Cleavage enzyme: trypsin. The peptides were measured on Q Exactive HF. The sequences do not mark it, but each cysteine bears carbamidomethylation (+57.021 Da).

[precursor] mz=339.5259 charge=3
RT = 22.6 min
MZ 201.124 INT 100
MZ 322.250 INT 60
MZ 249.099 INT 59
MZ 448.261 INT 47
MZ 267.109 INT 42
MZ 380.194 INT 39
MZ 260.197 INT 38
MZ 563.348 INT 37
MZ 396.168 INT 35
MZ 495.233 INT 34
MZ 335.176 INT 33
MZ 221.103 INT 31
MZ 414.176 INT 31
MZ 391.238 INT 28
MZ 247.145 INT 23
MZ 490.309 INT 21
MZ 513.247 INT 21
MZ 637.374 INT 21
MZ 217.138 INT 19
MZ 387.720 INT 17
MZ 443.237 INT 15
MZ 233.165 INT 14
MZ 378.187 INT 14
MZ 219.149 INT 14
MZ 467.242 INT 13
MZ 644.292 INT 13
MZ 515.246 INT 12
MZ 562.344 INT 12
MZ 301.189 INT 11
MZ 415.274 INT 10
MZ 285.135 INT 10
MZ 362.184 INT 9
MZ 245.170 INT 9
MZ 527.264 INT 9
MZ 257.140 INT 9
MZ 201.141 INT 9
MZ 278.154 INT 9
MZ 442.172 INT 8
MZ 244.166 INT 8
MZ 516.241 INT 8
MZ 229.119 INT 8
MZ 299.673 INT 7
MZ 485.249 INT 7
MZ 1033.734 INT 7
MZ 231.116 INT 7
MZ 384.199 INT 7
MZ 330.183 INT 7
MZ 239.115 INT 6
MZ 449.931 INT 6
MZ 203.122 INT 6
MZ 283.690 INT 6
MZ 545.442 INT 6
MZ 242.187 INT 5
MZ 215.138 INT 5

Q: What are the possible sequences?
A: LEHFVMIK
Estimated confidence: 99%
Competing matches: none

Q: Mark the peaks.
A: 215.14 = a2 | 242.19 = y2-H2O | 260.20 = y2 | 362.18 = b3-H2O | 380.19 = b3 | 387.72 = y6^2+ | 391.24 = y3 | 443.24 = y7-H2O^2+ | 490.31 = y4 | 527.26 = b4 | 637.37 = y5

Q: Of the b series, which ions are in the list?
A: b3 and b4.